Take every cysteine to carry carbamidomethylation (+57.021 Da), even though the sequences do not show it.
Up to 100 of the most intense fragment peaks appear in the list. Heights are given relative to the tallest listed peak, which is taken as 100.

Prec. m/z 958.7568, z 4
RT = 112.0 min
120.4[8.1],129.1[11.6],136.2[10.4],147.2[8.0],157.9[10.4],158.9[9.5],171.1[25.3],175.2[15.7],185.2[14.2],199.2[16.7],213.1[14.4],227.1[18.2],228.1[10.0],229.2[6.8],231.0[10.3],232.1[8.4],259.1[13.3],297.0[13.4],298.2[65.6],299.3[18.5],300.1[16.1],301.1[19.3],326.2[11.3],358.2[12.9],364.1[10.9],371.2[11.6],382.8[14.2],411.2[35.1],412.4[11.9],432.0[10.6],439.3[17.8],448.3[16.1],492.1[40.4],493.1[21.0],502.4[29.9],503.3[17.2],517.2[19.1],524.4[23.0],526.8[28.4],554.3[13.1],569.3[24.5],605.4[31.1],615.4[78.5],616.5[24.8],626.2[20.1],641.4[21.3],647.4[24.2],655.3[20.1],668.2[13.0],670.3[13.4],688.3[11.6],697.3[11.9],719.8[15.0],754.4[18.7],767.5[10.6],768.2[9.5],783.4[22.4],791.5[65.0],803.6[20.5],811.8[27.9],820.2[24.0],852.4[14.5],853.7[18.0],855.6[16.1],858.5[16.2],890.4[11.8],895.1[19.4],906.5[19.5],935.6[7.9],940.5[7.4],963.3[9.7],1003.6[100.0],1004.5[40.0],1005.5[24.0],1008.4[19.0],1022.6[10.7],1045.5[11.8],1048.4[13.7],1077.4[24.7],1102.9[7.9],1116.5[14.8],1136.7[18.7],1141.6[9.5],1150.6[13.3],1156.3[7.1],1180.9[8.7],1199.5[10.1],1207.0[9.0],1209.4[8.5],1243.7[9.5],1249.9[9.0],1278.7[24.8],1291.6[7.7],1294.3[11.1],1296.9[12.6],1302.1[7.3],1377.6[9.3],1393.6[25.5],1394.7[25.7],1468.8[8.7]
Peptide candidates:
1) VVGDLALALVGAGITAEEFAEDPAKYDIPDSVIGFLR	99%
Calculated mass: 3830.9982 Da
Precursor error: -0.0 ppm
Matched intensity: 26%
Backbone bonds with an ion: 13 of 36
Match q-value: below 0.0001
Taxon: Mycolicibacterium smegmatis
Residues the ladder does not order: G3-D4, L5-L9, V10-G13, T15-E17, F19-K25, Y26-I28, S31-V32, I33-L36
Peak identities: 136.2 immonium Y, 171.1 a(2), 175.2 y(1), 199.2 b(2), 371.2 b(4), 502.4 y(9) 2+, 605.4 y(5), 791.5 y(7), 852.4 b(9), 906.5 y(8), 940.5 b(20)-H2O 2+, 1003.6 y(9), 1004.5 y(9) 13C, 1077.4 y(19) 2+, 1136.7 b(13), 1141.6 y(20) 2+, 1249.9 b(14), 1394.7 y(12)

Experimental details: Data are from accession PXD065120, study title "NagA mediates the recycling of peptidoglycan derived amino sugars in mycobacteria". The specimen is from Mycolicibacterium smegmatis. Conditions of this sample: material: whole cells; medium: Middlebrook 7H9; time: mid-exponential phase (OD600 0.8); genotype: wild type. Proteins were proteolysed with trypsin. Measurements were performed with Orbitrap Fusion as the instrument. MS2 resolution: low (0.5 m/z tolerance).